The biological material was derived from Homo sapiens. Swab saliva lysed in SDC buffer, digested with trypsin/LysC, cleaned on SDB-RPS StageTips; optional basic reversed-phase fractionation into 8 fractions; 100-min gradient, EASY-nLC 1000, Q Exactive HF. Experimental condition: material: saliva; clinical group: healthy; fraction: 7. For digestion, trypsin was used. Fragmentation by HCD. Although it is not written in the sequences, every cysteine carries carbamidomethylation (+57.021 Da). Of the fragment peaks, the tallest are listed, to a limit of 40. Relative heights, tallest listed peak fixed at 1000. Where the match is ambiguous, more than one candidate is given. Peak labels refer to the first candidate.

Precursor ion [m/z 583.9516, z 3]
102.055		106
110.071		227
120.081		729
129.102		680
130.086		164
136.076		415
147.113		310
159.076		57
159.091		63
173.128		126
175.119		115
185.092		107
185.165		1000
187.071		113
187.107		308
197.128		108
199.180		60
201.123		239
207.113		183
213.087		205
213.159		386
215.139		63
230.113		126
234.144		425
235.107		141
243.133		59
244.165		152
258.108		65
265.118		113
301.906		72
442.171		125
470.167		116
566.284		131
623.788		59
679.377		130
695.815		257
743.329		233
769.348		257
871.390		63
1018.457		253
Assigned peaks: 147.11 (y1), 234.14 (y2), 743.33 (y6), 871.39 (y7), 1018.46 (y8), 623.79 (y10²⁺), 695.82 (y12²⁺), 769.35 (y13²⁺), 213.16 (b2), 129.10 (y1-H2O), 130.09 (y1-NH3), 185.17 (a2), 207.11 (int. FS-CO), 230.11 (int. QE-CO), 235.11 (int. FS), 258.11 (int. QE), 102.06 (imm(E)), 110.07 (imm(H)), 120.08 (imm(F))
Leading candidate: IVFSGN[Deamidated]LFQHQEDSK
Reliability: confident, 99%
Also possible: none close
Molecular formula: C78H116N20O26
Precursor error: -2.3 ppm
Cleavages seen: 8 of 14
Protein's organism: Homo sapiens